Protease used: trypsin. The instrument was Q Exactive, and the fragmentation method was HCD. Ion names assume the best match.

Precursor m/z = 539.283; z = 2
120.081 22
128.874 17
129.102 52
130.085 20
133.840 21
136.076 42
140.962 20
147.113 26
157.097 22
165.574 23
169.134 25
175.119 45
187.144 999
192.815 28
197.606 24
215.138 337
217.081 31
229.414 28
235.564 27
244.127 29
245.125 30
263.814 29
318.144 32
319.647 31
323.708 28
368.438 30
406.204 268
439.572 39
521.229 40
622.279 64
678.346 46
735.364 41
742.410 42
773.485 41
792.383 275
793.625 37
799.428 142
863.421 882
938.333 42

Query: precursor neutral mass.
That works out to 1076.551 Da: (m/z − 1.00728) × 2.

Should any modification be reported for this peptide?
No modification to report.

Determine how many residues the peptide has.
It has 11 residues.

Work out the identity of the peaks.
175.119 is y1, 187.144 is a2, 215.138 is b2, 217.081 is TD internal, 245.125 is y2-NH3, 406.204 is y4, 521.229 is y5, 622.279 is y6, 735.364 is y7, 792.383 is y8, 863.421 is y9

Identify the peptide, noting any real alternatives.
#1 TIAGLTDSGSR	firm

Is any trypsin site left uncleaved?
Zero missed sites.

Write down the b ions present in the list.
b2.

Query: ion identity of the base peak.
Assignment for m/z 187.144: a2, i.e. the first 2 residues (TI), charge 1+, minus CO.